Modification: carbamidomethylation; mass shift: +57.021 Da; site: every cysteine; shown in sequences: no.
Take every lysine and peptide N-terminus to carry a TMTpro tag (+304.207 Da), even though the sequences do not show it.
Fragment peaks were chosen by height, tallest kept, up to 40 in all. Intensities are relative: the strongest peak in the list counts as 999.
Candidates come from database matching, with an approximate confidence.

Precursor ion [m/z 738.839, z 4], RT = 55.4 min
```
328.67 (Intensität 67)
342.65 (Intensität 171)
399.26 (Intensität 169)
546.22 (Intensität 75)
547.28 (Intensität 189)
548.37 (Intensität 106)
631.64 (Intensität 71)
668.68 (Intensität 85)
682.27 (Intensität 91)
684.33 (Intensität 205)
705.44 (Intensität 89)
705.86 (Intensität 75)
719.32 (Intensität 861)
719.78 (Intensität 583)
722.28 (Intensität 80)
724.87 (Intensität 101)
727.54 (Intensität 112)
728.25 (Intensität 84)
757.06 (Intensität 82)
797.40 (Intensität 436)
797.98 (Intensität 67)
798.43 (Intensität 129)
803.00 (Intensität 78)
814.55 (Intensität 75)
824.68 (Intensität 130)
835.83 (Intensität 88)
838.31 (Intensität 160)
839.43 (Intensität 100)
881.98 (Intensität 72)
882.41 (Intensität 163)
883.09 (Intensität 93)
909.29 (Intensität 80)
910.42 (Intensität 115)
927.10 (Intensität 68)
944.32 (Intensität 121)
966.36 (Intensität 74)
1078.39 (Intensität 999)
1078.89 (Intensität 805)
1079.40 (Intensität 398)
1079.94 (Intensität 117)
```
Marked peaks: y8 at 838.31 | y9 +A at 909.29 | y17^2 at 966.36 | y19^2 +PQ at 1078.39 | y19^3 at 719.32 | y20^3 +I at 757.06 | y21^3 +H at 803.00 | b2 +NQ at 547.28 | b3 +H at 684.33 | b3^2 at 342.65 | b4 +I at 797.40 | b4^2 at 399.26 | b14^3 at 682.27 | b15^3 +A at 705.86 | y5-NH3 at 546.22 | y8 isotope at 839.43
Assignment: NQHIPQYCGSCWAHASTSAMADR
Confidence: 0.90
Chemical formula: C117[13C]7H187N37[15N]2O39S3
Theoretical neutral mass: 2951.3186 Da
Matched intensity: 50%
Backbone bonds with an ion: 6 of 22
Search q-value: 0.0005
Organism: Macaca mulatta
Neutral mass: 2951.327 Da
Residues whose order the peaks leave open: N1-Q2, P5-Q6, Y7-H14, S16-R23

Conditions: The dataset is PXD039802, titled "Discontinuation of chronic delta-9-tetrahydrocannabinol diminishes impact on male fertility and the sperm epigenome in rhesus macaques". The sample analysed here came from Macaca mulatta. Sample details: run type: fraction series; material: seminal fluid; mixed conditions: pre-THC, moderate THC, heavy THC and post-discontinuation samples plus pooled reference. Digested with trypsin. Data were collected on Orbitrap Fusion. Fragment tolerance: 0.5 m/z.